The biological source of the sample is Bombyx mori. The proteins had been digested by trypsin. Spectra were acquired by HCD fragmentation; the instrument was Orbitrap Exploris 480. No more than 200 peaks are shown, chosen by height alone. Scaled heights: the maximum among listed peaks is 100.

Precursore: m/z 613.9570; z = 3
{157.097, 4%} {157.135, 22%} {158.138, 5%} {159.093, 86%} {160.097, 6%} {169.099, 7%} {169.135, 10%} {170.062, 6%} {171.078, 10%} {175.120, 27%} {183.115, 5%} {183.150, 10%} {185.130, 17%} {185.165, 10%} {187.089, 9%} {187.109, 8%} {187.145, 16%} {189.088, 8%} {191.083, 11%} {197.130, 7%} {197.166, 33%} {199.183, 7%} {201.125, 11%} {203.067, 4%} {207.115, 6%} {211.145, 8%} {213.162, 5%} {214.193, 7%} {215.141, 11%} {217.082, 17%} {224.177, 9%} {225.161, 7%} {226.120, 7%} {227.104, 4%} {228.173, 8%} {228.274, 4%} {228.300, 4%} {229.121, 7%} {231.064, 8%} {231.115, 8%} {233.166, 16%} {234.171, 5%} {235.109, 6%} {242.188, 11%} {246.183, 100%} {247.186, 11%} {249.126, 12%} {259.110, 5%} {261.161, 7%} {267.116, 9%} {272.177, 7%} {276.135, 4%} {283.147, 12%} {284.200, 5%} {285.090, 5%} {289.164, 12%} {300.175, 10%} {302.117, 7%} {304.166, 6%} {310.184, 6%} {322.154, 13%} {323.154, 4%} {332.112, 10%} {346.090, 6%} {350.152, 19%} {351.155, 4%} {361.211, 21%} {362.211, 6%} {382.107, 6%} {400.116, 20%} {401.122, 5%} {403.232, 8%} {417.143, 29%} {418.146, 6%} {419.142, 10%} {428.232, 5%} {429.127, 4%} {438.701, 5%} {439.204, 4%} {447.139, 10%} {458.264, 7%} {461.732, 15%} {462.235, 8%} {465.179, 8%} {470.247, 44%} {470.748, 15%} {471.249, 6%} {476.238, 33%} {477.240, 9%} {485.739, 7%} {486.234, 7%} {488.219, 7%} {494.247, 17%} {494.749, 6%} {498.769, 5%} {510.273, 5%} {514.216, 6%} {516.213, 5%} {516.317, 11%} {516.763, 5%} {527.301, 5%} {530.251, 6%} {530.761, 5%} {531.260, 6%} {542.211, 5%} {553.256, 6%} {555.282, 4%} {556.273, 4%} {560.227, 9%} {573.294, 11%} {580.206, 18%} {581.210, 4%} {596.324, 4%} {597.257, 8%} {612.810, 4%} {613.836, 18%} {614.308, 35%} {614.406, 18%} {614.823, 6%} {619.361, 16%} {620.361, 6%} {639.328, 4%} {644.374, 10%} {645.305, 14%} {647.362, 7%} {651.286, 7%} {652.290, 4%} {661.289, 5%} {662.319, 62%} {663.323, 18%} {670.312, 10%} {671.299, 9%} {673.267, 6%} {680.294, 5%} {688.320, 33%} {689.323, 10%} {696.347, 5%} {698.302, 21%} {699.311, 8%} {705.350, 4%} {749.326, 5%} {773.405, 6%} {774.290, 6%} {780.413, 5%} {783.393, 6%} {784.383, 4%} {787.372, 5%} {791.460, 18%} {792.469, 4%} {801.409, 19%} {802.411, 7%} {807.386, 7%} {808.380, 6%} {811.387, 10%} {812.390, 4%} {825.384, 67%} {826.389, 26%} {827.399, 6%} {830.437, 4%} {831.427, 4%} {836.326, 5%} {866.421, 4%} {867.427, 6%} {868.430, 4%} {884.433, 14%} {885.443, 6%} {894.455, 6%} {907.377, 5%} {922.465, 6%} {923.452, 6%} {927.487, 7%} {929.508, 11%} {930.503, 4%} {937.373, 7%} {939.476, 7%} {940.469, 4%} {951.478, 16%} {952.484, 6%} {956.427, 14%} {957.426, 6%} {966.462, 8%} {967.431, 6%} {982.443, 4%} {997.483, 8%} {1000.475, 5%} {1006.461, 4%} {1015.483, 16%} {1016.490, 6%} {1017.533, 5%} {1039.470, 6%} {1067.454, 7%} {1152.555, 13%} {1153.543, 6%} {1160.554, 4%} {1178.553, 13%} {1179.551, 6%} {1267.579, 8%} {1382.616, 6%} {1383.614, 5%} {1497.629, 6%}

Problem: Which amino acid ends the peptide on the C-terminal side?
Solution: It is lysine (K).

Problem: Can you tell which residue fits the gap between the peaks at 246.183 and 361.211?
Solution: Between the peaks lies a gap of 115.028, matching aspartate (D), for which the residue mass is 115.027.

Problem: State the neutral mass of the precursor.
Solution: That works out to 1838.849 Da: (m/z − 1.00728) × 3.

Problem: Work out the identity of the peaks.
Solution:
159.093	imm(W)
160.097	imm(W) isotope
169.135	internal LT[-18.0106]-CO
187.145	internal IT-CO
189.088	internal TD-CO
197.130	internal LT[-18.0106]
201.125	internal DL-CO
203.067	internal DD-CO
214.193	a2
215.141	internal IT
217.082	internal TD
224.177	b2-H2O
225.161	b2-NH3
228.173	y2-H2O
229.121	internal DL
231.064	internal DD
242.188	b2
246.183	y2
247.186	y2 isotope
302.117	internal WD
332.112	internal TDD
346.090	internal DDD
350.152	internal YW
351.155	internal YW isotope
361.211	y3
362.211	y3 isotope
417.143	internal WDD
418.146	internal WDD isotope
447.139	internal TDDD
458.264	b4
465.179	internal YWD
476.238	y4
477.240	y4 isotope
516.213	internal WDDV
555.282	b5-H2O
573.294	b5
580.206	internal YWDD
581.210	internal YWDD isotope
662.319	y5
663.323	y5 isotope
670.312	b6-H2O
671.299	b6-NH3
688.320	b6
689.323	b6 isotope
749.326	y12++
773.405	a7
783.393	b7-H2O
784.383	b7-NH3
801.409	b7
802.411	b7 isotope
825.384	y6
826.389	y6 isotope
827.399	y6 2nd isotope
884.433	b8
885.443	b8 isotope
956.427	y7
957.426	y7 isotope
997.483	b9-H2O
1015.483	b9
1016.490	b9 isotope
1039.470	y8
1152.555	y9
1178.553	b10
1179.551	b10 isotope
1267.579	y10
1382.616	y11
1383.614	y11 isotope
1497.629	y12

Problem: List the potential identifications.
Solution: KITDDDLT[-18.0106]MYWDDVK
Est. probability: 90%

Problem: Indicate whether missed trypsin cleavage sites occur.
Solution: 1; cleavage was missed after K1.

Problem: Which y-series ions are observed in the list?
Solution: y2, y3, y4, y5, y6, y7, y8, y9, y10, y11 and y12.

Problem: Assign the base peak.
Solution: Peak m/z 246.183 -> y2: the last 2 residues (VK), charge 1+.